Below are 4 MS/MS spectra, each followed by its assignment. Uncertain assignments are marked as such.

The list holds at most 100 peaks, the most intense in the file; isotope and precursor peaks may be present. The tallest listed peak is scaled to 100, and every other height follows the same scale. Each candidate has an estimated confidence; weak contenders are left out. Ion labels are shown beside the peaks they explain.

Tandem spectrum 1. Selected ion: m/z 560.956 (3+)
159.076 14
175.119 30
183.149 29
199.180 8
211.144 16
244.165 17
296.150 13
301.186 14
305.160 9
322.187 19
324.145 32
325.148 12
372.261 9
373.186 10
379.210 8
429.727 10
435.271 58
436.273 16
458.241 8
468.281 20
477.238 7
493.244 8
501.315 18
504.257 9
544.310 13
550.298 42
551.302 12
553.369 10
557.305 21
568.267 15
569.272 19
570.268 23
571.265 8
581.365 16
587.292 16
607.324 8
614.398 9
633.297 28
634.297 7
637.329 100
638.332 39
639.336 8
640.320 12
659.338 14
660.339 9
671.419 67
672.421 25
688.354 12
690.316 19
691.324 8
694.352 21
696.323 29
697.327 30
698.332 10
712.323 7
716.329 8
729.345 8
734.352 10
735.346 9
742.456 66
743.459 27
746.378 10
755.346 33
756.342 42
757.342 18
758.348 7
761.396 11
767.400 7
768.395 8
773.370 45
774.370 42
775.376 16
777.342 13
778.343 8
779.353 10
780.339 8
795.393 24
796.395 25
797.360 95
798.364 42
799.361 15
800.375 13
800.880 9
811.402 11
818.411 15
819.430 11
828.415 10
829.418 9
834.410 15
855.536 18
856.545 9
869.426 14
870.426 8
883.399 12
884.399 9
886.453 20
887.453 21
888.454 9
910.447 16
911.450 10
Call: none found

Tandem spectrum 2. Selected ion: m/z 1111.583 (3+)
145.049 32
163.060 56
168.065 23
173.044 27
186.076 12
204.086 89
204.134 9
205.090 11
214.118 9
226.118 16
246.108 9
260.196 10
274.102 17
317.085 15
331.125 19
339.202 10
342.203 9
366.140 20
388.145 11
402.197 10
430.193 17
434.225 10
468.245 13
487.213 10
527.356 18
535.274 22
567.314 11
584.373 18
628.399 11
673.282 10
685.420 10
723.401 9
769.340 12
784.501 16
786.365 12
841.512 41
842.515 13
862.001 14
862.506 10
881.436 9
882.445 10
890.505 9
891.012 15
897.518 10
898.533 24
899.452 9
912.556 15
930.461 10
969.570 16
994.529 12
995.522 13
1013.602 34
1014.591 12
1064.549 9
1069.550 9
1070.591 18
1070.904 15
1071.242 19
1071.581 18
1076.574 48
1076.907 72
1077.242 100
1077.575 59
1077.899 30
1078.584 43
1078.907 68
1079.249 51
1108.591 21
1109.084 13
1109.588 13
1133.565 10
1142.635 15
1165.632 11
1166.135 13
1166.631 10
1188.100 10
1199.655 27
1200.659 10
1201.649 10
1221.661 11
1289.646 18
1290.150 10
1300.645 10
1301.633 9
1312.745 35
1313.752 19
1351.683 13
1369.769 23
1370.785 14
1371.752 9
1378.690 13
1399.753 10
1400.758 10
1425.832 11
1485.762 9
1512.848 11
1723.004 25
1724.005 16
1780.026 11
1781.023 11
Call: no confident match

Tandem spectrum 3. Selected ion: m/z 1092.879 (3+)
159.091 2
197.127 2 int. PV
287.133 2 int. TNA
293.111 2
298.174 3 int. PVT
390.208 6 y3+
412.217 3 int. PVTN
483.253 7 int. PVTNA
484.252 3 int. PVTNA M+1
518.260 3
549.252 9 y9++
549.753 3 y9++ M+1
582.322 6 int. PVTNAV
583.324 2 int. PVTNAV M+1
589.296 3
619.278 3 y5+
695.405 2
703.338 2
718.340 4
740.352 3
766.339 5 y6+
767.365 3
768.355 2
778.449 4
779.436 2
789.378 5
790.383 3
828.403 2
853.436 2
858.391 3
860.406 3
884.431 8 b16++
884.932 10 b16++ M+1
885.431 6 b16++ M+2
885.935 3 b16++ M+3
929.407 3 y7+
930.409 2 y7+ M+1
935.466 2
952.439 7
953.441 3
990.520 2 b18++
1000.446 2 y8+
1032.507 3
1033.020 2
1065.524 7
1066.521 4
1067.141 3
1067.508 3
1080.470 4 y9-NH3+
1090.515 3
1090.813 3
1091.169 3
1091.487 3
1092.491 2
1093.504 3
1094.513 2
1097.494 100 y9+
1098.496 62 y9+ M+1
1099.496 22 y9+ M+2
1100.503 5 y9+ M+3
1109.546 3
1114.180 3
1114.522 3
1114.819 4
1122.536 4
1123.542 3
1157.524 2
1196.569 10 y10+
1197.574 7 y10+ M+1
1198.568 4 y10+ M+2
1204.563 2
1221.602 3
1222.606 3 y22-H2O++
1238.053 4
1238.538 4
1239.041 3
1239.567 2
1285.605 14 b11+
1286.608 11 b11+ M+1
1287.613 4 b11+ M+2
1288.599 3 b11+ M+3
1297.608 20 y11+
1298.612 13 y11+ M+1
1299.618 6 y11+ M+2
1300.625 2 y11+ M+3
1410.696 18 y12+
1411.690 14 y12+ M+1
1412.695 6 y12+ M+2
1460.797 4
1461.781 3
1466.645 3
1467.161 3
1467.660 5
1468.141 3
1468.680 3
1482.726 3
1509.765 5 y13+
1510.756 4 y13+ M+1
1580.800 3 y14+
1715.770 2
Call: MK[Acetyl]EIAEAYLGHPVTNAVITVPAYFNDSQR
Probability correct: 0.90
Also possible: [Acetyl]-MKEIAEAYLGHPVTNAVITVPAYFNDSQR - 0.10
The doubt is over which residue is modified.

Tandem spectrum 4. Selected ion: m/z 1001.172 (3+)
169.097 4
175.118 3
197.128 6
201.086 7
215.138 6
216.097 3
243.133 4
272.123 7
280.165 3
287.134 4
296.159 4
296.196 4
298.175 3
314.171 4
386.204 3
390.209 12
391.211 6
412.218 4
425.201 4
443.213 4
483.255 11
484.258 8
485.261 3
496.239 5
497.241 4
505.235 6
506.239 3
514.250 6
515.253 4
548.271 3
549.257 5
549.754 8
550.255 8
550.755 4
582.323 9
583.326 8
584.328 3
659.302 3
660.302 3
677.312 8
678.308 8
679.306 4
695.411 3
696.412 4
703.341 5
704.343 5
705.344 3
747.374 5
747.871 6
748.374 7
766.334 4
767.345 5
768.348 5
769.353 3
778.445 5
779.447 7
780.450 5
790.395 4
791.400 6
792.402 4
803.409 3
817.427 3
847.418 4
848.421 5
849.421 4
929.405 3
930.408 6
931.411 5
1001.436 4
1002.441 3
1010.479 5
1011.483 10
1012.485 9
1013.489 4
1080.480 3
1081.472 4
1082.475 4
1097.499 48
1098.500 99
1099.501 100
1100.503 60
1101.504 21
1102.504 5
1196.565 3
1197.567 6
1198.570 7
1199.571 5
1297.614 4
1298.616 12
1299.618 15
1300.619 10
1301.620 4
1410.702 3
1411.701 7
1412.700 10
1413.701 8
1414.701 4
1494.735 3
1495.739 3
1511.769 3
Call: no confident match

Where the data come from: The study examines post-translational modifications (phosphorylation, ubiquitination, acetylation) of recombinant Hsp70 proteins produced in different expression systems, and whether these modifications alter their functional properties. Purified proteins were separated by SDS-PAGE and gel sections were analysed by LC-MS/MS with an inclusion list of predicted modified peptides. What were the spectra measured on? Q Exactive.